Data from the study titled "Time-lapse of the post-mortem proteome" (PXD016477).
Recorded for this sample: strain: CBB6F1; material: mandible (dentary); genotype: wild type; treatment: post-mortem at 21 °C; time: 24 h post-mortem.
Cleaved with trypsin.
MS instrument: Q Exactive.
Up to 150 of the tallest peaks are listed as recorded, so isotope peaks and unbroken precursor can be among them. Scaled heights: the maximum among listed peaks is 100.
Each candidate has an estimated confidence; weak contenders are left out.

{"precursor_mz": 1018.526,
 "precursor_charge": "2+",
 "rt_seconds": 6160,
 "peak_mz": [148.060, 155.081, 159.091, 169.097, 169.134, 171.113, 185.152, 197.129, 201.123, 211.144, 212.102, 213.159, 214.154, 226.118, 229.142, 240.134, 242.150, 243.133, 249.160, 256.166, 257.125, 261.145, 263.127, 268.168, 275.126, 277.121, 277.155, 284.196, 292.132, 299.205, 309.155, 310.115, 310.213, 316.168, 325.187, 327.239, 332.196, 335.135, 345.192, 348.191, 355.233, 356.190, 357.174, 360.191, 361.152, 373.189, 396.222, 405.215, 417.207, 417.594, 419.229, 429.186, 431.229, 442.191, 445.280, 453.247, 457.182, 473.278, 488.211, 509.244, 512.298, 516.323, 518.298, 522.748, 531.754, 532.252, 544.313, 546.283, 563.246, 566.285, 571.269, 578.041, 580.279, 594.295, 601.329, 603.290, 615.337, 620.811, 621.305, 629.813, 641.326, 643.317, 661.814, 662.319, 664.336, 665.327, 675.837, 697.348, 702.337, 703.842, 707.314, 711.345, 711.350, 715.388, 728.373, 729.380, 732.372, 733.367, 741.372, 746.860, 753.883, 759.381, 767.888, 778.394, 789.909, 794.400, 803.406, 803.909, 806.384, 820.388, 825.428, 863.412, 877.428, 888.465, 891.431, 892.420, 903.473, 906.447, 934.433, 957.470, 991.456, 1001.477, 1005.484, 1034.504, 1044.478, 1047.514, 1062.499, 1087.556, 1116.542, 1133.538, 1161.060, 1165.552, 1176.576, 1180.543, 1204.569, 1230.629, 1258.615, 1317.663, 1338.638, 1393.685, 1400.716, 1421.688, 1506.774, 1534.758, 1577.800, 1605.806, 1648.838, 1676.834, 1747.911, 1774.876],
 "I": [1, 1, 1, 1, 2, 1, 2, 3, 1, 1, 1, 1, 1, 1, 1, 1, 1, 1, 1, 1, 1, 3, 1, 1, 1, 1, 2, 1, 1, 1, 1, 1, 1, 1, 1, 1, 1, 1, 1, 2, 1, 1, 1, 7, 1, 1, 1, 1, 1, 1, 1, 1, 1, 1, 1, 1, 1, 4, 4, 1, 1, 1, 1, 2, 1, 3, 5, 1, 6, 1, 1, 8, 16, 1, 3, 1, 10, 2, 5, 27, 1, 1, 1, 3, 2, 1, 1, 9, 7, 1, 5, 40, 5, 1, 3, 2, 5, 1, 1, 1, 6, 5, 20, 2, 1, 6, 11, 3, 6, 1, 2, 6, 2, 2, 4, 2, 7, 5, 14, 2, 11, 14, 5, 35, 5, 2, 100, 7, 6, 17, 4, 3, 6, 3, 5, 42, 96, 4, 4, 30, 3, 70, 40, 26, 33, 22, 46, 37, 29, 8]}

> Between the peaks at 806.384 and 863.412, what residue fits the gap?
The two peaks differ by 57.028; this matches glycine (G), residue mass 57.021.

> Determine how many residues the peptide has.
It contains 20 residues.

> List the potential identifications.
  GNYSERVGAGAPVYLAAVLE | confident, 99%

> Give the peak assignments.
148.060 y1 | 261.145 y2 | 335.135 b3 | 707.314 b6 | 806.384 b7 | 863.412 b8 | 934.433 b9 | 991.456 b10 | 1062.499 b11 | 531.754 b11^2+ | 580.279 b12^2+ | 1258.615 b13 | 629.813 b13^2+ | 1421.688 b14 | 711.345 b14^2+ | 1534.758 b15 | 767.888 b15^2+ | 1605.806 b16 | 803.406 b16^2+ | 1676.834 b17 | 888.465 b18^2+ | 243.133 y2-H2O | 1044.478 b11-H2O | 522.748 b11-H2O^2+ | 571.269 b12-H2O^2+ | 620.811 b13-H2O^2+ | 621.305 b13-NH3^2+ | 702.337 b14-H2O^2+ | 759.381 b15-NH3^2+ | 794.400 b16-H2O^2+ | 906.447 a9 | 1034.504 a11 | 1230.629 a13 | 1393.685 a14 | 1506.774 a15 | 1577.800 a16 | 1648.838 a17 | 169.097 int(AP) | 169.134 int(PV-CO) | 171.113 int(AV) | 197.129 int(PV) | 213.159 int(VL) | 226.118 int(GAP) | 242.150 int(AAV) | 249.160 int(YL-CO) | 256.166 int(LAA) | 257.125 int(GAGA) | 268.168 int(APV) | 277.155 int(YL) | 284.196 int(AVL) | 325.187 int(GAPV) | 348.191 int(YLA) | 355.233 int(LAAV) | 360.191 int(PVY) | 419.229 int(YLAA) | 431.229 int(APVY) | 473.278 int(PVYL) | 544.313 int(PVYLA) | 803.909 b16^2+ 13C

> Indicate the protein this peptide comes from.
Histone H2A type 1-B (H2ac4, C0HKE1), residues 38 to 57; the same sequence is also encoded elsewhere (other genes: 4).

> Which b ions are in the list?
b3, b6, b7, b8, b9, b10, b11, b12, b13, b14, b15, b16, b17 and b18.

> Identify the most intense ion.
The signal at m/z 1062.499 is annotated b11: the first 11 residues (GNYSERVGAGA), charge 1+.